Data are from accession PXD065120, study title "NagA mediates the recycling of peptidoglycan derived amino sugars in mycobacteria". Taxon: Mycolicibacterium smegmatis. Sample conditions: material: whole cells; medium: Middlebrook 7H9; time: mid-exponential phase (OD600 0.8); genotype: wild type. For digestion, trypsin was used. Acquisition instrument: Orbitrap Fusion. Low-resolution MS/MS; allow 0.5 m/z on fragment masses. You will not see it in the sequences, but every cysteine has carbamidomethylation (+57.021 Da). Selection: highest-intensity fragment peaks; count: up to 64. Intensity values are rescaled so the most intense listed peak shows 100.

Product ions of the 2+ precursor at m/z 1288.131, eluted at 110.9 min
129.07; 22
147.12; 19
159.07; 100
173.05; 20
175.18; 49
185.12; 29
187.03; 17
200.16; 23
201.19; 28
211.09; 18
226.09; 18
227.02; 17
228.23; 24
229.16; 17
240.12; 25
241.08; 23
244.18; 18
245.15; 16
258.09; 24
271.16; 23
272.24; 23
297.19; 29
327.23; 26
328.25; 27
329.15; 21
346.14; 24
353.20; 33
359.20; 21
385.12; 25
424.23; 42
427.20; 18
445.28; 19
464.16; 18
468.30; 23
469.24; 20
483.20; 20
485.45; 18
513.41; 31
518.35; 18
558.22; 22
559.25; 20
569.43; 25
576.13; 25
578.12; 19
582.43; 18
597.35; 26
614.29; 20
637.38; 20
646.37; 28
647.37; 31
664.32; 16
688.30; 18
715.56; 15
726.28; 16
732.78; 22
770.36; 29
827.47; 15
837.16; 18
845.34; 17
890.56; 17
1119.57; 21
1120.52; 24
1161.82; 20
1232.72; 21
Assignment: EQIAATAGISAGDQSIGDLIAEAMDK
How sure: 0.90
Modified residues: none
Elemental formula: C107H179N29O42S
Calculated monoisotopic mass: 2574.2483 Da
Matched intensity: 25%
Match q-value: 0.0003
From protein: Chaperonin GroEL 2 (groEL2, A0QQU5)
Fragment assignments: 147.12 -> y(1), 464.16 -> y(4), 664.32 -> y(6), 890.56 -> y(8), 258.09 -> b(2), 513.41 -> b(5), 614.29 -> b(6), 129.07 -> y(1)-H2O, 244.18 -> y(2)-H2O, 646.37 -> y(6)-H2O, 647.37 -> y(6)-NH3, 240.12 -> b(2)-H2O, 353.20 -> b(3)-H2O, 424.23 -> b(4)-H2O, 597.35 -> b(6)-NH3, 827.47 -> a(9)